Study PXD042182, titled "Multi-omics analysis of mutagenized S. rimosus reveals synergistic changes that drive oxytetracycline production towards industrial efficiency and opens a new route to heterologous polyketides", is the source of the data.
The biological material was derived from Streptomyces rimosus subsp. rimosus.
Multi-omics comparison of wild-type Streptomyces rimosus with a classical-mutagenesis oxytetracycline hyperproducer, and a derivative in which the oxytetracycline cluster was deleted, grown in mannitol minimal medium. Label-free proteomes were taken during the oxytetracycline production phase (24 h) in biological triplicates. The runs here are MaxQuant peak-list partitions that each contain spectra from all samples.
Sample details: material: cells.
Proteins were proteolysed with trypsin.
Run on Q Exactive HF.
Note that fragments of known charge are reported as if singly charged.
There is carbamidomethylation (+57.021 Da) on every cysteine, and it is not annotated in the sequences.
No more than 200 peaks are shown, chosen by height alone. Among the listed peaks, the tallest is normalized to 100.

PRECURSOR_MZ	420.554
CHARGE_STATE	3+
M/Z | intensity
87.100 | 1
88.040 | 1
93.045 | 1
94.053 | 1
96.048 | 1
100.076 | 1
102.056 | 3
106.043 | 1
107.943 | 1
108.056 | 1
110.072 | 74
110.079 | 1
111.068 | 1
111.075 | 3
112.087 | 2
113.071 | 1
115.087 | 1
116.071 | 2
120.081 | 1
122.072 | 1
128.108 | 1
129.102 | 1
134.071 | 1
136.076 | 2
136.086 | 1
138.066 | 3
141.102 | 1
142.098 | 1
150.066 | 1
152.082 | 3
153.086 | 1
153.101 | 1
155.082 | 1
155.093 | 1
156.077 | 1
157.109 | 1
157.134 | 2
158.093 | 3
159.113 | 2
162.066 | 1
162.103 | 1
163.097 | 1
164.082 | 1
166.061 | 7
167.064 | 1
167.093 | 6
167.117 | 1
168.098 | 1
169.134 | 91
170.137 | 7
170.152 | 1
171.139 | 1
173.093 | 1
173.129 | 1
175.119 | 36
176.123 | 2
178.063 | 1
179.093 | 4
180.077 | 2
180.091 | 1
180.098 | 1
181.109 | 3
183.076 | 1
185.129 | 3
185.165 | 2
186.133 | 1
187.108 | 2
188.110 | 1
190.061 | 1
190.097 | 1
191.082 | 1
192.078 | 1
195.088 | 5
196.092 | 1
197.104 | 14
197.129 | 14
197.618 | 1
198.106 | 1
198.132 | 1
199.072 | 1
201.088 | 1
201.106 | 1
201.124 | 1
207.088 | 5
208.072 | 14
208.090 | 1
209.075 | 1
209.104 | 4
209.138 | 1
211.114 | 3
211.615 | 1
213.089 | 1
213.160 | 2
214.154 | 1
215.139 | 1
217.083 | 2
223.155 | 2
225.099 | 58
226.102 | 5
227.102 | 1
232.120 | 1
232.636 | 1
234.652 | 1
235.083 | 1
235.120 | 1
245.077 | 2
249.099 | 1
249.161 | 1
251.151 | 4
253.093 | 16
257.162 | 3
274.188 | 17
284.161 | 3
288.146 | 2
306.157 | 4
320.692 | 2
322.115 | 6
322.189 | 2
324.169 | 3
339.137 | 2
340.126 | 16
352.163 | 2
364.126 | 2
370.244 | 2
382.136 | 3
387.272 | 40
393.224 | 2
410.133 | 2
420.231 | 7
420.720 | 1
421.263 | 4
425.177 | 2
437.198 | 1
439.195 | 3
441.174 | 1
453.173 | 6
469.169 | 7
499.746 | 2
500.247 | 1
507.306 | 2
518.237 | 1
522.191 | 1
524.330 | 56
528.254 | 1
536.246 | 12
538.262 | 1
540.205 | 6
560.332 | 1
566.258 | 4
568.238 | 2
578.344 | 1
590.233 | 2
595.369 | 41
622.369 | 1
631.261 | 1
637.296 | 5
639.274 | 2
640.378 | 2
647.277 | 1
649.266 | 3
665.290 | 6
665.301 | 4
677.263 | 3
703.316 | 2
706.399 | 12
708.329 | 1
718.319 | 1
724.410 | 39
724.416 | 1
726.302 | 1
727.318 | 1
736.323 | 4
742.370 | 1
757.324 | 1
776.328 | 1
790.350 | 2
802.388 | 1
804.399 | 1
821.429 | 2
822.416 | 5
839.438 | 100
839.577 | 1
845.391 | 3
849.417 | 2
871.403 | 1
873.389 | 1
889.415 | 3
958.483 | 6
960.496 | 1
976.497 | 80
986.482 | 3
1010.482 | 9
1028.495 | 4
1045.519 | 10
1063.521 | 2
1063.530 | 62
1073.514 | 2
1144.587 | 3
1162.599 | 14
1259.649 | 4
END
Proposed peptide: PVSHDEAHLVR (99%)
Modified residues: none
Chemical formula: C54H86N18O17
Matched intensity: 84%
Bond coverage: 10 of 10
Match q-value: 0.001
Protein: PRC-barrel domain protein (SRIMR7_11620, A0ABY3YY85)
Position in protein: 213-223
Taxon: Streptomyces rimosus
Precursor neutral mass: 1258.640 Da
Termini: one end was not made by the enzyme
Order not shown by the fragments: none
Fragment annotation: 839.438 y_7, 169.134 a_2, 976.497 y_8, 110.072 Imm-H, 1063.530 y_9, 225.099 int SH, 524.330 y_4, 595.369 y_5, 387.272 y_3, 724.410 y_6, 175.119 y_1, 274.188 y_2, 340.126 int SHD, 253.093 int HD, 1162.599 y_10, 197.129 b_2, 197.104 int SH-CO, 536.246 b_5, 706.399 y_6-H2O, 1045.519 y_9-H2O, 170.137 a_2 isotope, 469.169 int SHDE, 665.290 b_6, 958.483 y_8-H2O, 322.115 int SHD-H2O, 453.173 int HDEA, 207.088 int SH-H2O, 822.416 y_7-NH3, 226.102 int SH isotope, 637.296 a_6, 209.104 int AH, 306.157 int VSH-H2O, 251.151 int HL, 1259.649 p, 736.323 b_7, 845.391 a_8, 284.161 b_3, 439.195 int VSHD, 211.114 b_4 2+, 181.109 int AH-CO, 111.075 Imm-H isotope, 324.169 int VSH, 1144.587 y_10-H2O, 158.093 y_1-NH3, 257.162 y_2-NH3, 382.136 int HDE, 102.056 Imm-E, 507.306 y_4-NH3, 159.113 int VS-CO, 364.126 int HDE-H2O, 322.189 int AHL, 245.077 int DE, 185.165 int LV-CO, 821.429 y_7-H2O, 176.123 y_1 isotope, 213.160 int LV, 187.108 int VS, 223.155 int HL-CO, 112.087 Imm-R-NH3, 370.244 y_3-NH3, 217.083 int DE-CO, 437.198 b_8 2+, 198.132 b_2 isotope, 88.040 Imm-D, 157.109 y_1-H2O, 708.329 a_7, 718.319 b_7-H2O, 518.237 b_5-H2O, 578.344 y_5-NH3, 647.277 b_6-H2O, 198.106 int SH-CO isotope, 188.110 int VS isotope, 171.139 a_2 2nd isotope, 173.093 int EA-CO, 873.389 b_8, 201.088 int EA, 208.090 int SH-H2O isotope, 211.615 b_4 2+ isotope, 183.076 int EA-H2O